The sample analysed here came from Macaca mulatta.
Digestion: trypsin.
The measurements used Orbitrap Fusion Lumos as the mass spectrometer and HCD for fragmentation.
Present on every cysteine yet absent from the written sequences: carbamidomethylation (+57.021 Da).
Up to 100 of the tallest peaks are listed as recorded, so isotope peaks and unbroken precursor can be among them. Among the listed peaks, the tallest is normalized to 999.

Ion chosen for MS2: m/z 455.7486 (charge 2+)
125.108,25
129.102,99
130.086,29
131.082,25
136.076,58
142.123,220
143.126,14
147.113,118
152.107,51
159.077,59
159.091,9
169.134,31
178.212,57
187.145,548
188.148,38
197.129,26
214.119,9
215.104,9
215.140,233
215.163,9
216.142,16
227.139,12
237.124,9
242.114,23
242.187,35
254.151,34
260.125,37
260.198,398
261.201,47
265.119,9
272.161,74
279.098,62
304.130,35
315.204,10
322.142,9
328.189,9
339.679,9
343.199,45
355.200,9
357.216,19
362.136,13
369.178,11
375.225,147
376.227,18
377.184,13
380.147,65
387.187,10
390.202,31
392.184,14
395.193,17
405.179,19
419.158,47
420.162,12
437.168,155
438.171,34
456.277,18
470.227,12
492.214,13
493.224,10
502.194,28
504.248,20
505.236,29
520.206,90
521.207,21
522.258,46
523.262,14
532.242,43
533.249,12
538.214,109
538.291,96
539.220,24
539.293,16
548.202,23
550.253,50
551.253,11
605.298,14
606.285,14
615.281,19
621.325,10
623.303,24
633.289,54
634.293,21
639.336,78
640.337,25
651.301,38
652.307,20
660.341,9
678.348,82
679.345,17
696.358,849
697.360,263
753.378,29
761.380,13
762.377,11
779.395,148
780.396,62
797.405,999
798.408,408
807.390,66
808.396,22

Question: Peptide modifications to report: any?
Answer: Modifications to report: none.

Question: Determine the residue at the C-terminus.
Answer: K = lysine.

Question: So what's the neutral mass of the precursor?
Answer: 909.483 Da; that is (m/z − 1.00728) times 2.

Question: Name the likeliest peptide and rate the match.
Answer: {"ITGTYDLK": "near certain"}

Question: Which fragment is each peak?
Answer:
- 129.102: y1-H2O
- 130.086: y1-NH3
- 131.082: int TG-CO
- 136.076: immonium Y
- 147.113: y1
- 159.077: int TG
- 187.145: a2
- 188.148: a2 M+1
- 197.129: b2-H2O
- 215.140: b2
- 216.142: b2 M+1
- 237.124: int TY-CO
- 242.114: int TGT-H2O
- 242.187: y2-H2O
- 254.151: b3-H2O
- 260.125: int TGT
- 260.198: y2
- 261.201: y2 M+1
- 265.119: int TY
- 272.161: b3
- 279.098: int YD
- 304.130: int GTY-H2O
- 322.142: int GTY
- 339.679: y6-H2O²⁺
- 355.200: b4-H2O
- 357.216: y3-H2O
- 362.136: int TYD-H2O
- 375.225: y3
- 376.227: y3 M+1
- 380.147: int TYD
- 390.202: y7-H2O²⁺
- 392.184: int YDL
- 437.168: int GTYD
- 438.171: int GTYD M+1
- 538.291: y4
- 539.293: y4 M+1
- 621.325: y5-H2O
- 623.303: a6
- 633.289: b6-H2O
- 634.293: b6-H2O M+1
- 639.336: y5
- 640.337: y5 M+1
- 651.301: b6
- 652.307: b6 M+1
- 678.348: y6-H2O
- 679.345: y6-H2O M+1
- 696.358: y6
- 697.360: y6 M+1
- 779.395: y7-H2O
- 780.396: y7-H2O M+1
- 797.405: y7
- 798.408: y7 M+1